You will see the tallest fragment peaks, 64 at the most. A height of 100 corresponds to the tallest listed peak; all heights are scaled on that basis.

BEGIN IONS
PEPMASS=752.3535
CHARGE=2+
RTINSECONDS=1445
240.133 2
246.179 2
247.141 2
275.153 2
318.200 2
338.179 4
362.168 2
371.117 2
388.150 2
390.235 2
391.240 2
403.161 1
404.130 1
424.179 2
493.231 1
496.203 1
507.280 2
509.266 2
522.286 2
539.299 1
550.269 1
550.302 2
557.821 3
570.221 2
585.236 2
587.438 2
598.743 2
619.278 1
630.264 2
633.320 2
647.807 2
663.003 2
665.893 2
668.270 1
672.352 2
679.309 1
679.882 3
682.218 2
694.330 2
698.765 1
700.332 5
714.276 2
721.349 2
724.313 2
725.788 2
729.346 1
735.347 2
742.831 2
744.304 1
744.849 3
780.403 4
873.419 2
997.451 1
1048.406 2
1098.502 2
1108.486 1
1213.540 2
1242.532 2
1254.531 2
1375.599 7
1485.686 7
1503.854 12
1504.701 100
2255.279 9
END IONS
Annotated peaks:
246.18	y2
390.24	y4
633.32	y6
1375.60	y12
724.31	b6
Rank 1: KYDTTDFQDGSVK 0.90
Modified residues: none
Elemental formula: C65H98N16O25
Theoretical neutral mass: 1502.6889 Da
Explained intensity: 5%

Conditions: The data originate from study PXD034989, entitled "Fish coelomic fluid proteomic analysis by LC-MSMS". Protease: trypsin. Data acquired on timsTOF Pro.